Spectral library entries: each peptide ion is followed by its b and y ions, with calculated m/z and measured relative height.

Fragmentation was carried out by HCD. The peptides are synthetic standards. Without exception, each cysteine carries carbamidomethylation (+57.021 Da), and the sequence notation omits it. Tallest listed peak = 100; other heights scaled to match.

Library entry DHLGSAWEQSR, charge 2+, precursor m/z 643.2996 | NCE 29
<pre>
175.119 ... 2 "y1"
253.093 ... 97 "b2"
366.177 ... 50 "b3"
390.210 ... 6 "y3"
423.199 ... 9 "b4"
510.231 ... 6 "b5"
519.252 ... 6 "y4"
581.268 ... 3 "b6"
585.786 ... 16 "y10²⁺"
705.331 ... 14 "y5"
767.347 ... 2 "b7"
776.369 ... 13 "y6"
863.401 ... 17 "y7"
920.422 ... 100 "y8"
1033.506 ... 66 "y9"
</pre>

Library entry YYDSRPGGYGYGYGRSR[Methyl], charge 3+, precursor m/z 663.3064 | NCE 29
<pre>
189.135 ... 6 "y1"
327.134 ... 9 "b2"
355.191 ... 3 "y6²⁺"
436.722 ... 6 "y7²⁺"
442.161 ... 6 "b3"
652.313 ... 100 "y12²⁺"
685.294 ... 16 "b5"
709.374 ... 6 "y6"
773.879 ... 6 "y14²⁺"
831.393 ... 12 "y15²⁺"
856.876 ... 3 "b15²⁺"
896.390 ... 3 "b8"
912.924 ... 6 "y16²⁺"
1116.474 ... 6 "b10"
</pre>

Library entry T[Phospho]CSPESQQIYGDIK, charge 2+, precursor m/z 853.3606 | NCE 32
<pre>
147.113 ... 21 "y1"
260.197 ... 49 "y2"
342.052 ... 15 "b2"
375.224 ... 8 "y3"
429.084 ... 4 "b3"
432.245 ... 38 "y4"
595.309 ... 61 "y5"
639.322 ... 62 "y11²⁺"
682.838 ... 8 "y12²⁺"
708.393 ... 25 "y6"
836.451 ... 25 "y7"
964.510 ... 16 "y8"
1051.542 ... 46 "y9"
1180.584 ... 17 "y10"
1277.637 ... 100 "y11"
1364.669 ... 14 "y12"
</pre>

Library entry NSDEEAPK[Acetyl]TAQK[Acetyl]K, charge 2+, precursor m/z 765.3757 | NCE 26
<pre>
147.113 ... 3 "y1"
202.082 ... 11 "b2"
317.109 ... 6 "b3"
317.218 ... 5 "y2"
442.764 ... 12 "y7²⁺"
445.277 ... 4 "y3"
446.152 ... 10 "b4"
478.282 ... 4 "y8²⁺"
516.314 ... 8 "y4"
575.194 ... 11 "b5"
617.362 ... 13 "y5"
646.231 ... 14 "b6"
664.838 ... 1 "y11²⁺"
787.467 ... 3 "y6"
884.520 ... 100 "y7"
913.390 ... 2 "b8"
955.557 ... 34 "y8"
1014.437 ... 2 "b9"
1084.600 ... 14 "y9"
1213.642 ... 7 "y10"
1328.669 ... 6 "y11"
1383.639 ... 1 "b12"
</pre>

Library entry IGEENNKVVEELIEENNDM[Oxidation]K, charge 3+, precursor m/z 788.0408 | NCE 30
<pre>
147.113 ... 10 "y1"
171.113 ... 16 "b2"
294.148 ... 26 "y2"
300.155 ... 8 "b3"
409.175 ... 11 "y3"
429.198 ... 6 "b4"
442.727 ... 3 "b8²⁺"
492.261 ... 4 "b9²⁺"
504.719 ... 6 "y8²⁺"
523.218 ... 10 "y4"
543.241 ... 8 "b5"
556.783 ... 9 "b10²⁺"
561.261 ... 3 "y9²⁺"
621.304 ... 33 "b11²⁺"
637.261 ... 27 "y5"
677.846 ... 12 "b12²⁺"
766.304 ... 48 "y6"
785.379 ... 20 "b7"
798.909 ... 5 "b14²⁺"
853.419 ... 3 "y14²⁺"
884.447 ... 35 "b8"
895.346 ... 100 "y7"
983.516 ... 24 "b9"
1008.430 ... 63 "y8"
1112.558 ... 10 "b10"
1121.514 ... 11 "y9"
1241.601 ... 21 "b11"
1250.557 ... 8 "y10"
1354.685 ... 15 "b12"
1379.599 ... 6 "y11"
</pre>